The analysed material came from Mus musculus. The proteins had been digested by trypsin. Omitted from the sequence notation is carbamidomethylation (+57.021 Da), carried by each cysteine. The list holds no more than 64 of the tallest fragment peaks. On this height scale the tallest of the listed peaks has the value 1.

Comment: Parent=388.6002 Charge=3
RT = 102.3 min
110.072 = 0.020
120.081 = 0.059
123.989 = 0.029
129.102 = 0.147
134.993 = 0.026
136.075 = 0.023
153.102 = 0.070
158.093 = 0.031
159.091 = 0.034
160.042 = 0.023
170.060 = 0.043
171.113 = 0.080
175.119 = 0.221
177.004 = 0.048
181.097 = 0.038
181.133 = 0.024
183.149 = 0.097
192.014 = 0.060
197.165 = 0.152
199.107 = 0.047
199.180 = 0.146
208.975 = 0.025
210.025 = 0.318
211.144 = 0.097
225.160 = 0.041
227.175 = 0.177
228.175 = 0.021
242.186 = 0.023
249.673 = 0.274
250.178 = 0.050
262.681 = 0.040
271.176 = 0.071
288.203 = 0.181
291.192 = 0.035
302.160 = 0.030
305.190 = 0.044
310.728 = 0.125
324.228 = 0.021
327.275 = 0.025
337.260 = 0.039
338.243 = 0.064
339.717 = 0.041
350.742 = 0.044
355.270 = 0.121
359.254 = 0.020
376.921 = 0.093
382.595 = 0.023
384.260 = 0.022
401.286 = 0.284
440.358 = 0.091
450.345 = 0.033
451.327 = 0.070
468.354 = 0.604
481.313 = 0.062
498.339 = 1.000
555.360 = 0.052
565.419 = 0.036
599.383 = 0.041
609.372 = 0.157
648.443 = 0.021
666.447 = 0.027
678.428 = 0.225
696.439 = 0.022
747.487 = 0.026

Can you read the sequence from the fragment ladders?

Precursor (3+) at m/z 388.6002: neutral mass 1162.779 Da.

The y ladder begins at 19.018 (water plus a proton) and is read from the C-terminus:
y1 175.119: +156.101 = R
y2 288.203: +113.084 = L/I
y3 401.286: +113.083 = L/I
y4 498.339: +97.053 = P
y5 599.383: +101.044 = T
y6 696.439: +97.056 = P
What remains between the final y ion and the whole peptide (MH+)? 467.35 = a gap, not read here

Here is the b series, read from the N-terminus and starting from a proton (1.007):
b2 242.186: +241.179 = a gap that may be K + L/I (this step gives no order)
b3 355.270: +113.084 = L/I
b4 468.354: +113.084 = L/I

So far the sequence reads [241.179 Da]LLPTPLLR, with masses in place of the unread parts. Read L as L or I.

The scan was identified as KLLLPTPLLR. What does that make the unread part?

KL accounts for the 241.179 gap (calc. 241.179).
The whole peptide comes to 1162.780 Da, against 1162.779 measured.

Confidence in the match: 99%
What each peak is: y_1-NH3+ = 158.09; PT-CO internal = 171.11; y_1+ = 175.12; PT-H2O internal = 181.10; LP-CO internal = 183.15; PT internal = 199.11; LL-CO internal = 199.18; LP internal = 211.14; b_2-NH3+ = 225.16; LL internal = 227.18; b_2+ = 242.19; y_4++ = 249.67; y_2-NH3+ = 271.18; y_2+ = 288.20; y_5-H2O++ = 291.19; LLP internal = 324.23; a_3+ = 327.28; b_3-H2O+ = 337.26; b_3-NH3+ = 338.24; y_6-H2O++ = 339.72; b_3+ = 355.27; precursor-H2O+++ = 382.60; y_3-NH3+ = 384.26; y_3+ = 401.29; a_4+ = 440.36; b_4-H2O+ = 450.35; b_4-NH3+ = 451.33; b_4+ = 468.35; y_4-NH3+ = 481.31; y_4+ = 498.34; y_5+ = 599.38; b_6-H2O+ = 648.44; y_6-H2O+ = 678.43; y_6+ = 696.44